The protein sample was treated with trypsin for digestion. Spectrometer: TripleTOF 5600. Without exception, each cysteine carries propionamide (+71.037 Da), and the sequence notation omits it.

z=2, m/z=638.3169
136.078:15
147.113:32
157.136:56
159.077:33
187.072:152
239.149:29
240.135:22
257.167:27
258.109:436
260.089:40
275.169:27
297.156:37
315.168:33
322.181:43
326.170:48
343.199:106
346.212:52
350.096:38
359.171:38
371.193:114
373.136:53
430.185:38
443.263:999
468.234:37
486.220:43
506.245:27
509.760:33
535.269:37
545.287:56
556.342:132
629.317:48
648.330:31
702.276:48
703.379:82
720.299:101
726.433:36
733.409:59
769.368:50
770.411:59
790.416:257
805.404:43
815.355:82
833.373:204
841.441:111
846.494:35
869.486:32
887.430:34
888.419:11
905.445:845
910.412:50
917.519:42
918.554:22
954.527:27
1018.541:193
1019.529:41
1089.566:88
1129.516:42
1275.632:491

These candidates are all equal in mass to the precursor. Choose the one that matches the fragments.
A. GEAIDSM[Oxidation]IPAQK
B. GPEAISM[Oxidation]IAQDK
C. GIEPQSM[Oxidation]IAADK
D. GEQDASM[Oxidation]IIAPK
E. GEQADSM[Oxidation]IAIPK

A, that is, GEAIDSM[Oxidation]IPAQK. Matches among the b and y ions: 19 for A, 2 for B, 2 for C, 5 for D and 5 for E.

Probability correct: 99%
Labelled peaks: y4 (443.263) | y8 (905.445) | precursor (1275.632) | b3 (258.109) | y7 (790.416) | b8 (833.373) | y9 (1018.541) | b2 (187.072) | y5 (556.342) | b4 (371.193) | y8-CH4SO (841.441) | a4 (343.199) | b7 (720.299) | y10 (1089.566) | y6 (703.379) | b8-H2O (815.355) | y10++ (545.287) | y3 (346.212) | precursor-H2O++ (629.317) | b7-H2O (702.276) | b5 (486.220) | b11 (1129.516) | int(PAQ) (297.156) | y8-H2O (887.430) | a2 (159.077) | y9++ (509.760) | y1 (147.113) | y9-CH4SO (954.527) | y2 (275.169) | y8-NH3 (888.419)